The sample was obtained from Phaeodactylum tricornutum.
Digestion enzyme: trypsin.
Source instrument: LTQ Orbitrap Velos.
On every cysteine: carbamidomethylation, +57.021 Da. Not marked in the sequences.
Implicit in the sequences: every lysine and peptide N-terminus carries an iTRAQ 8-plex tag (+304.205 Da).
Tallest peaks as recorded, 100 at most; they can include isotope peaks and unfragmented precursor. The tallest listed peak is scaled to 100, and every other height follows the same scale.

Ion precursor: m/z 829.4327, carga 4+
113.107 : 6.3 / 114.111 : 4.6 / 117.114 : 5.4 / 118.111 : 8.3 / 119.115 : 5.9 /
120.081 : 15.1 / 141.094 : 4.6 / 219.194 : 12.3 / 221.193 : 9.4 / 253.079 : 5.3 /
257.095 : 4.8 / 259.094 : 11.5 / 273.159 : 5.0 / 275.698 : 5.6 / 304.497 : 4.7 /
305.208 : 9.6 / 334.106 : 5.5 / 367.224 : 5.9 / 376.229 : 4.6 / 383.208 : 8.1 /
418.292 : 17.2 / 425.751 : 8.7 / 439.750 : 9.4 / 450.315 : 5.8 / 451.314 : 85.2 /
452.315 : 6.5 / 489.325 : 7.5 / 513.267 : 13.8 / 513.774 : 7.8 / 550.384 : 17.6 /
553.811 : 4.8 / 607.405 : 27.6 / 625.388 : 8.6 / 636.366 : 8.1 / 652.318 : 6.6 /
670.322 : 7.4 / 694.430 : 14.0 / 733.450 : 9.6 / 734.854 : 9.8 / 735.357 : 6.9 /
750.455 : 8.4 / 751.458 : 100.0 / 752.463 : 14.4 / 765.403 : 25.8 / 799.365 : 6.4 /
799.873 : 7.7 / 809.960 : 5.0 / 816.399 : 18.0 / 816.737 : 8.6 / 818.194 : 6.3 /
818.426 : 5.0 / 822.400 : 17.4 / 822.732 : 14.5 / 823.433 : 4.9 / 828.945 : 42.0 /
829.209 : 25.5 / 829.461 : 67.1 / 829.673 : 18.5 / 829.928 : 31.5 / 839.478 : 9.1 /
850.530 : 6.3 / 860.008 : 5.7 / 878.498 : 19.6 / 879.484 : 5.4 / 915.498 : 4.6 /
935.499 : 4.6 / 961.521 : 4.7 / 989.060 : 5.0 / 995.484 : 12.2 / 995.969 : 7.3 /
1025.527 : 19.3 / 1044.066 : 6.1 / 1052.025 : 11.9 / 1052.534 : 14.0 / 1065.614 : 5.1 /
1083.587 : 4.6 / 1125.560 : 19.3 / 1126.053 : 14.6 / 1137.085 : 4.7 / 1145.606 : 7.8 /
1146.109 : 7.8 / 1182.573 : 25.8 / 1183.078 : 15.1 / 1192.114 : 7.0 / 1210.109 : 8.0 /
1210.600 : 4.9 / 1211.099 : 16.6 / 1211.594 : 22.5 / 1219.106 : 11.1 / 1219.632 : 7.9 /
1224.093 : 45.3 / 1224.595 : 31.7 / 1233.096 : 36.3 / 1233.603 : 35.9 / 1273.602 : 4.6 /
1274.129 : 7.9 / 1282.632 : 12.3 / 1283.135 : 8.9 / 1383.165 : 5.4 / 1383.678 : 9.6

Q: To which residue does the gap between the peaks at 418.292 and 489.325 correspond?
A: The match is alanine (A): gap 71.033, residue mass 71.037.

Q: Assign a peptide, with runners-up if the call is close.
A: IAM(+15.99)EIM(+15.99)GEQEEVVGHIFNTVGSGVK (confidence 99%)

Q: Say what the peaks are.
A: 113.107 = reporter | 114.111 = reporter | 117.114 = reporter | 118.111 = reporter | 119.115 = reporter | 275.698 = y2^2+ | 334.106 = int. M(+15.99)GE | 367.224 = y5-18^2+ | 376.229 = y5^2+ | 418.292 = b1 | 451.314 = y1 | 452.315 = y1 13C | 489.325 = b2 | 550.384 = y2 | 607.405 = y3 | 636.366 = b3 | 694.430 = y4 | 733.450 = y5-18 | 751.458 = y5 | 752.463 = y5 13C | 765.403 = b4 | 809.960 = y13^2+ | 850.530 = y6 | 878.498 = b5 | 915.498 = y15-17^2+ | 995.484 = b15^2+ | 1025.527 = b6 | 1044.066 = y17-17^2+ | 1052.025 = b16^2+ | 1052.534 = b16^2+ 13C | 1065.614 = y8 | 1125.560 = b17^2+ | 1126.053 = b17^2+ 13C | 1137.085 = y19-17^2+ | 1145.606 = y19^2+ | 1146.109 = y19^2+ 13C | 1182.573 = b18^2+ | 1183.078 = b18^2+ 13C | 1210.109 = y20-18^2+ | 1219.106 = y20^2+ | 1224.093 = b19-18^2+ | 1224.595 = b19-18^2+ 13C | 1233.096 = b19^2+ | 1233.603 = b19^2+ 13C | 1273.602 = b20-18^2+ | 1274.129 = b20-17^2+ | 1282.632 = b20^2+ | 1283.135 = b20^2+ 13C | 1383.165 = b23^2+ | 1383.678 = b23^2+ 13C

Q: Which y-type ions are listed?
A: y1, y2, y3, y4, y5, y6, y8, y13, y19 and y20.

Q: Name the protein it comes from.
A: Uncharacterized protein (PHATRDRAFT_44908, B7FW30), residues 705 to 729.

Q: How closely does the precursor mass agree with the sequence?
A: The m/z should be 829.4360 in theory, so the error is -3.9 ppm.